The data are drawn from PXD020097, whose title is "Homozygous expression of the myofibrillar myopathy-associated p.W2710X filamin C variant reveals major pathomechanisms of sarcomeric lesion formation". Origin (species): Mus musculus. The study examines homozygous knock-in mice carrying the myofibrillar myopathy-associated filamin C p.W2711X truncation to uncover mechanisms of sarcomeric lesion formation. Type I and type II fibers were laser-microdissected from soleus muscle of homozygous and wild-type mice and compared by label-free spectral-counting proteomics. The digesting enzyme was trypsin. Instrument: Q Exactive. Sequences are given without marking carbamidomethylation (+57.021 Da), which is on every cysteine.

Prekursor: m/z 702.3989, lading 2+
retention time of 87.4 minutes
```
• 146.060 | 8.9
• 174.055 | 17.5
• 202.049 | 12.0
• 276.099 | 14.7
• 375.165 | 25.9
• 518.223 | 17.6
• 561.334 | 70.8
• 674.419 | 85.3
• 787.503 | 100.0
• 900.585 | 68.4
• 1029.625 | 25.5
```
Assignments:
375.165	b3
674.419	y7
787.503	y8
900.585	y9
1029.625	y10
Likeliest peptide: KMDELLKAASLGK
Probability correct: 90%
Formula: C61H110N16O19S
Calculated monoisotopic mass: 1402.7854 Da
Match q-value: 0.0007
Protein match: Coiled-coil domain containing 191 (Ccdc191, J3QQ27)
Position in protein: 403-415
Taxon: Mus musculus
Order not fixed by the main ion series: K1-D3, K7-K13